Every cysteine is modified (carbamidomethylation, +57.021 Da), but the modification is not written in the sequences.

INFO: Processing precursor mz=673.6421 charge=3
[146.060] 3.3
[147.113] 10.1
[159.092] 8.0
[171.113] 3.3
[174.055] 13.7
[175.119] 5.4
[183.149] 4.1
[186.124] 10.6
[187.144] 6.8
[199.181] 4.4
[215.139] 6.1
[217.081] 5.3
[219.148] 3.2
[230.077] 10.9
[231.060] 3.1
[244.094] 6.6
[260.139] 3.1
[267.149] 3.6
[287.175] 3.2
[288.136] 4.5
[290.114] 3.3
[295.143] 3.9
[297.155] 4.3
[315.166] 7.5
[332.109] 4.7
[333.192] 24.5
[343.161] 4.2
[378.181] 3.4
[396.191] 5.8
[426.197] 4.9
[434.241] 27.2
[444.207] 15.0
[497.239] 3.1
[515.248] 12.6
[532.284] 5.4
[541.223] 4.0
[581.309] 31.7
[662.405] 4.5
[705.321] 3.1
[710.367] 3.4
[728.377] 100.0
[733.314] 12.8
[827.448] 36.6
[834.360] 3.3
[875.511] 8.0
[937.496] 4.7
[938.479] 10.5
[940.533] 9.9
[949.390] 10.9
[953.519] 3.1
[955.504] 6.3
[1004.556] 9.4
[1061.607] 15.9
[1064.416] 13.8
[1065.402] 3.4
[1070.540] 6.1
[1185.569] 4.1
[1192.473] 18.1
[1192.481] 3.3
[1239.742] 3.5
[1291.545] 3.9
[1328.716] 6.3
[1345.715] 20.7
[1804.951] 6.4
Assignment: GKEEAW(diox)TDDQVFFTWK
How sure: probable
Alternative assignments: none in contention
Mods: dioxidation on W6; Molecular formula: C93H127N21O30; Share of listed intensity explained: 73%; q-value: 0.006; Measured neutral mass: 2017.904 Da; Order not shown by the fragments: G1-K2
Fragment annotation: 147.113 y1, 159.092 Imm-W, 186.124 b2, 217.081 int(TD), 231.060 int(DD), 244.094 int(DQ), 260.139 int(TW-CO), 267.149 int(FF-CO), 287.175 a3, 288.136 int(TW), 290.114 int(AW(diox)), 295.143 int(FF), 297.155 b3-H2O, 315.166 b3, 332.109 int(TDD), 333.192 y2, 343.161 int(DQV), 378.181 int(FFT-H2O), 396.191 int(FFT), 426.197 b4-H2O, 434.241 y3, 444.207 b4, 497.239 b5-H2O, 515.248 b5, 581.309 y4, 705.321 a6, 710.367 y5-H2O, 728.377 y5, 733.314 b6, 827.448 y6, 834.360 b7, 937.496 y7-H2O, 938.479 y7-NH3, 949.390 b8, 955.504 y7, 1064.416 b9, 1070.540 y8, 1185.569 y9, 1192.473 b10, 1291.545 b11

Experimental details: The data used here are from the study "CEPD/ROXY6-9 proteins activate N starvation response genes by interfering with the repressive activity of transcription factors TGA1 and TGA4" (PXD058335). The specimen is from Arabidopsis thaliana. Roots labeled with 150 µM biotin for 1 h; streptavidin bead enrichment of biotinylated proteins, SDS-PAGE in-gel trypsin digest, C18 StageTip cleanup; nanoLC-MS/MS on Q Exactive HF, DDA top10 HCD. Conditions of this sample: strain: Col-0; material: root; treatment: biotin 150 µM, 1 h; extract: streptavidin pull-down of biotinylated proteins. Protease used: trypsin. Data acquired on Q Exactive HF. Charge deconvolution was applied to those fragments whose charge was readable.